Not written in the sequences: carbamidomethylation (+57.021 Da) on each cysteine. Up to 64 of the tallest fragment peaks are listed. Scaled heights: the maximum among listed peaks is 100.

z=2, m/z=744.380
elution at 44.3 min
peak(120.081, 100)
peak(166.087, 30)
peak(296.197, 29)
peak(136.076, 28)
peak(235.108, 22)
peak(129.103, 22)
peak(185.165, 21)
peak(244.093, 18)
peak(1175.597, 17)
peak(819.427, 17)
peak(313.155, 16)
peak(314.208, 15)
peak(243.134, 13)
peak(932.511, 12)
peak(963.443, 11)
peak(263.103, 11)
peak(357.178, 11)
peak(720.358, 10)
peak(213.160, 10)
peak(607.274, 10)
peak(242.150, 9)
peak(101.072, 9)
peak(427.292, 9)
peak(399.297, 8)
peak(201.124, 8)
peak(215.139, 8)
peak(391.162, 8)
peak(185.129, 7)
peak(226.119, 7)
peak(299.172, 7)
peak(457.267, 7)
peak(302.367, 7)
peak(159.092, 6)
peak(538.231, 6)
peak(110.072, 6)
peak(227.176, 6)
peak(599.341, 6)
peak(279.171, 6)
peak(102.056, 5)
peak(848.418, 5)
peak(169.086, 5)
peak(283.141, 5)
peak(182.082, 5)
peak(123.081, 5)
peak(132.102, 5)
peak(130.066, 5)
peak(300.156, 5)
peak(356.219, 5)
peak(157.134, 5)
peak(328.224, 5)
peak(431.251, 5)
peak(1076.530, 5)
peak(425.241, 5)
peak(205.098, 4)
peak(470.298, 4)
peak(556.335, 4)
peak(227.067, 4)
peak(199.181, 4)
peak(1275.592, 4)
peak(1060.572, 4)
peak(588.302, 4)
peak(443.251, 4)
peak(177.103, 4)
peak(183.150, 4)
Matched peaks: [(166.087, "y1"), (313.155, "y2"), (1275.592, "y10"), (213.160, "b2"), (470.298, "b4"), (599.341, "b5"), (819.427, "b7"), (932.511, "b8"), (1060.572, "b9"), (1175.597, "b10"), (588.302, "b10(2+)"), (538.231, "y4-H2O"), (185.165, "a2"), (235.108, "internal DF-CO"), (242.150, "internal IQ"), (244.093, "internal QD"), (263.103, "internal DF"), (357.178, "internal IQD"), (391.162, "internal QDF"), (101.072, "imm Q"), (102.056, "imm E"), (120.081, "imm F"), (136.076, "imm Y")]
Suggested sequence: VLKEEGYIQDFF
Confidence in the match: firm, 99%
Other candidates: nothing close
PTMs: none; Intensity explained: 56%; Bonds covered: 8 of 11; Organism: Legionella pneumophila; Order not shown by the fragments: V1-L2, K3-E4, G6-Y7

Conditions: The biological source of the sample is Legionella pneumophila. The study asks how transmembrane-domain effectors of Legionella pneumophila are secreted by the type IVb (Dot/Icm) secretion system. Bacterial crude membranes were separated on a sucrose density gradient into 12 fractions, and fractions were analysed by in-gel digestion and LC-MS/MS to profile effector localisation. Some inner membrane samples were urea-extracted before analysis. Digestion enzyme: trypsin. The spectra come from Q Exactive, and fragmentation was by HCD.